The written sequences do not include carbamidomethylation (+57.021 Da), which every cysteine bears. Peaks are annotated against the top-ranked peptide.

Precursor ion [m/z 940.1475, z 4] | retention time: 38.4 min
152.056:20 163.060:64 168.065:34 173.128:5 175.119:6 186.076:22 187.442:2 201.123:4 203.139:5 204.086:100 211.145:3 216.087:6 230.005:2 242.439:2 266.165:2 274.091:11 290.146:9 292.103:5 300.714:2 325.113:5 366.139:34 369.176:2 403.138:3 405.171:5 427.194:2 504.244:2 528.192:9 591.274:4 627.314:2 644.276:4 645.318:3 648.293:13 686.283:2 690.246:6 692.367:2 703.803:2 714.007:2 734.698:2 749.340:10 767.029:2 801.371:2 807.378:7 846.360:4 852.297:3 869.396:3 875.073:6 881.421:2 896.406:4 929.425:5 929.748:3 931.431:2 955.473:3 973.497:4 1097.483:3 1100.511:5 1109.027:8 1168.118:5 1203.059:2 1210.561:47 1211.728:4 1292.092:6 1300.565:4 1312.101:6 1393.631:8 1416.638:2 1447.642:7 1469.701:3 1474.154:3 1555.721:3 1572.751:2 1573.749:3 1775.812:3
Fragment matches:
m/z 175.12: y1
m/z 290.15: y2
m/z 405.17: y3
m/z 504.24: y4
m/z 591.27: y5
m/z 648.29: y6
m/z 749.34: y7
m/z 896.41: y8
m/z 1097.48: y10
m/z 201.12: b2
m/z 645.32: b8
m/z 973.50: b11
m/z 627.31: b8-H2O
m/z 955.47: b11-H2O
m/z 173.13: a2
m/z 168.07: oxonium HexNAc-2H2O
m/z 186.08: oxonium HexNAc-H2O
m/z 204.09: oxonium HexNAc
m/z 366.14: oxonium HexHexNAc
m/z 528.19: oxonium Hex2HexNAc
m/z 807.38: Y1+++
m/z 875.07: Y2+++
m/z 1109.03: Y0++
m/z 1210.56: Y1++
m/z 1312.10: Y2++
m/z 1474.15: Y4++
Putative IDs:
* SLGSGGSVSQLFSNFTGSVDDR with an N-glycan of about 1541 Da, composition not settled (0.90)
Precursor neutral mass: 3756.561 Da

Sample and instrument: Proteins were subjected to digestion with trypsin. Tandem mass spectra were obtained by HCD.